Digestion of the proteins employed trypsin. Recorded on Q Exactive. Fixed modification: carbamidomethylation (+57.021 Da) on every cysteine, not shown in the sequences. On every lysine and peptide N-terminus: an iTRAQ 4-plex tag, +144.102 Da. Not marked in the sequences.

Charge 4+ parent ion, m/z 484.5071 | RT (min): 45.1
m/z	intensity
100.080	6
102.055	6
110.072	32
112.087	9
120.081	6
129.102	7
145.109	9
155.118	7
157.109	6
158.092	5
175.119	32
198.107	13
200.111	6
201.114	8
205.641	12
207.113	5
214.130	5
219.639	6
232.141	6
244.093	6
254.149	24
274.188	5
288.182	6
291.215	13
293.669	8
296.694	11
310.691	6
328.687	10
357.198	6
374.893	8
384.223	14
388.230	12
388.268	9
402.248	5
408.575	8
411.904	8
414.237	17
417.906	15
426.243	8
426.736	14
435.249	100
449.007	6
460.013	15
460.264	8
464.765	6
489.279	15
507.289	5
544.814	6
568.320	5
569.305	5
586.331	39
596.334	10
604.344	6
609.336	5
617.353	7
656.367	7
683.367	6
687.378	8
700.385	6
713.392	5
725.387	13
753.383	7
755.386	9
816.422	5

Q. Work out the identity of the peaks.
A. 175.119 y1, 274.188 y2, 388.230 y3, 489.279 y4, 586.331 y5, 293.669 y5++, 687.378 y6, 816.422 y7, 544.814 y8++, 609.336 y9++, 219.639 b2++, 157.109 y1-H2O, 158.092 y1-NH3, 568.320 y5-H2O, 569.305 y5-NH3, 700.385 y11-H3PO4++, 507.289 b3-H3PO4, 254.149 b3-H3PO4++, 310.691 b4-H3PO4++, 460.013 precursor-H3PO4++++, 102.055 Imm-E, 110.072 Imm-H, 112.087 Imm-R-NH3, 145.109 whole tag, 460.264 precursor-H3PO4++++ M+1

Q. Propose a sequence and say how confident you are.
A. RHS[Phospho]IEKETPTNVR - 0.99

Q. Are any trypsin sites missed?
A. Count: 2. Location: after R1 and K6.

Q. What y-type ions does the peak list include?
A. y1, y2, y3, y4, y5, y6, y7, y8 and y9.